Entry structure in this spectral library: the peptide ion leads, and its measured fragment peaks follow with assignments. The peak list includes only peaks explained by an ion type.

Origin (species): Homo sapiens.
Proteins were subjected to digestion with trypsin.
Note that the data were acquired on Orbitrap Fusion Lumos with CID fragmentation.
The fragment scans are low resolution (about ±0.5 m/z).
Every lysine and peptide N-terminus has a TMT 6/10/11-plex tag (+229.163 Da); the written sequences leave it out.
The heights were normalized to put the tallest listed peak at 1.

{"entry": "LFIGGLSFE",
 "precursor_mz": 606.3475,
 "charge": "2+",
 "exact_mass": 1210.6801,
 "mz_array": [295.11,315.27,343.15,382.05,382.94,490.19,534.21,535.25,575.42,597.24,660.29,717.32,722.22,830.44,831.39,899.37,900.36,917.39,918.46,1064.45,1065.62],
 "intensity_array": [0.33,0.09,0.17,0.47,0.04,0.22,0.25,0.03,0.06,0.47,0.07,0.07,0.06,1.00,0.22,0.27,0.10,0.58,0.15,0.17,0.07],
 "ion": ["y(2)","a(1)","b(1)","y(3)","y(3) isotope","b(2)","y(5)-H2O","y(5)-H2O isotope","a(3)","precursor-H2O 2+","b(4)","b(5)","y(7)","b(6)","b(6) isotope","b(7)-H2O","b(7)-H2O isotope","b(7)","b(7) isotope","b(8)","b(8) isotope"]}
Confidence: secure

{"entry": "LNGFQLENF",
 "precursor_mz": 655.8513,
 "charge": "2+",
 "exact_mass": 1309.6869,
 "mz_array": [280.11,343.10,391.03,409.02,410.04,457.15,504.12,514.08,522.06,522.97,632.13,633.29,646.89,661.23,662.31,789.29,790.28,854.22,902.39,903.41,968.36,1031.37,1032.36],
 "intensity_array": [0.30,0.06,0.07,0.13,0.03,0.07,0.05,0.08,0.16,0.05,0.06,0.27,1.00,0.17,0.06,0.86,0.18,0.03,0.66,0.21,0.04,0.69,0.30],
 "ion": ["y(2)","b(1)","y(3)-H2O","y(3)","y(3) isotope","b(2)","y(4)-H2O","b(3)","y(4)","y(4) isotope","y(5)-H2O","a(4)","precursor-H2O 2+","b(4)","b(4) isotope","b(5)","b(5) isotope","y(7)","b(6)","b(6) isotope","y(8)","b(7)","b(7) isotope"]}
Confidence: secure